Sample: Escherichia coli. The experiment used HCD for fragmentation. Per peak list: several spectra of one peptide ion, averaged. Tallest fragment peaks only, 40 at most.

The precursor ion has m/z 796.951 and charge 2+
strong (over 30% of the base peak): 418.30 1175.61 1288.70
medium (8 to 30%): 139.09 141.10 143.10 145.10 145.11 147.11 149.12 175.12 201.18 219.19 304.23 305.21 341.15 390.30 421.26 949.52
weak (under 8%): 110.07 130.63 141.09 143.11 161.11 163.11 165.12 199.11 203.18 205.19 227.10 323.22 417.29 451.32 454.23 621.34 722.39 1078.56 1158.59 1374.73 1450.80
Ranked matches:
1) [+304.2054]-LPENITAEFVR	99%
PTMs: an iTRAQ 8-plex tag on the N-terminus
Elemental formula: C65[13C]7H117N18[15N]O21
Theoretical neutral mass: 1591.8877 Da
Explained intensity: 57%
Cleavages seen: 7 of 10
Source protein: Phosphomethylpyrimidine synthase (thiC, P30136)
Protein's organism: Escherichia coli
Order not fixed by the main ion series: N4-I5, A7-E8, F9-V10
Marked peaks:
- y1 +R, 175.12
- y3 +FV, 421.26
- y5 +AE, 621.34
- y6 +T, 722.39
- y8 +NI, 949.52
- y9 +E, 1078.56
- y10 +P, 1175.61
- b1 +[+304.2054]-L, 418.30
- y10-NH3, 1158.59
- a1, 390.30
- internal-PE-CO, 199.11
- internal-PE, 227.10
- internal-PEN, 341.15
- internal-PENI, 454.23
- cleaved tag, 305.21